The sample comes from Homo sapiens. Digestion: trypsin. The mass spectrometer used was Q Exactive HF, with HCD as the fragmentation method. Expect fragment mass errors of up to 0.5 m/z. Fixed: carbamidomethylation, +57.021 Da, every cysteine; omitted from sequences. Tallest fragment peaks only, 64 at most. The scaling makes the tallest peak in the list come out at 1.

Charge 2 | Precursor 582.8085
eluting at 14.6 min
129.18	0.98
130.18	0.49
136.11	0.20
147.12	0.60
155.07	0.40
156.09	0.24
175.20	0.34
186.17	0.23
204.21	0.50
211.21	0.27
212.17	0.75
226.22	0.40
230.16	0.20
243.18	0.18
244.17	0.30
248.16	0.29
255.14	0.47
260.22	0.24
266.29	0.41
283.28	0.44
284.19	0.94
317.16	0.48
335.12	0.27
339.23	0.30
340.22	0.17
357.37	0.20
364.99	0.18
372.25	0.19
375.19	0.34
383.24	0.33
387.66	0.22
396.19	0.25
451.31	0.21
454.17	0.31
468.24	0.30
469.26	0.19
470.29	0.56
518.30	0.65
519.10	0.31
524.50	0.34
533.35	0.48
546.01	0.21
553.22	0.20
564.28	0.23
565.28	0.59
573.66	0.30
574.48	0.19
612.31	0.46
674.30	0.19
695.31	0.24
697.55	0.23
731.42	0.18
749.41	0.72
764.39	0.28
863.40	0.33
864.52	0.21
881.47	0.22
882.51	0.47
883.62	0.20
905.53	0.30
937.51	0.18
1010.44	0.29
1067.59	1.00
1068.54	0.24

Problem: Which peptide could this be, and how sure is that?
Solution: PGGAGQNISVHK
Confidence: very strong, 99%

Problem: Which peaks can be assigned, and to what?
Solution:
- 129.18: y1-H2O+
- 147.12: y1+
- 155.07: b2+
- 212.17: b3+
- 255.14: a4+
- 283.28: b4+
- 284.19: y2+
- 340.22: b5+
- 383.24: y3+
- 451.31: b6-NH3+
- 468.24: b6+
- 470.29: y4+
- 564.28: b7-H2O+
- 573.66: parent-H2O++
- 695.31: b8+
- 697.55: y6+
- 764.39: b9-H2O+
- 881.47: b10+
- 882.51: y8+
- 883.62: y8+ isotope
- 1010.44: y10+
- 1067.59: y11+
- 1068.54: y11+ isotope

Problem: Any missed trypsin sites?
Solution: Missed cleavages: none.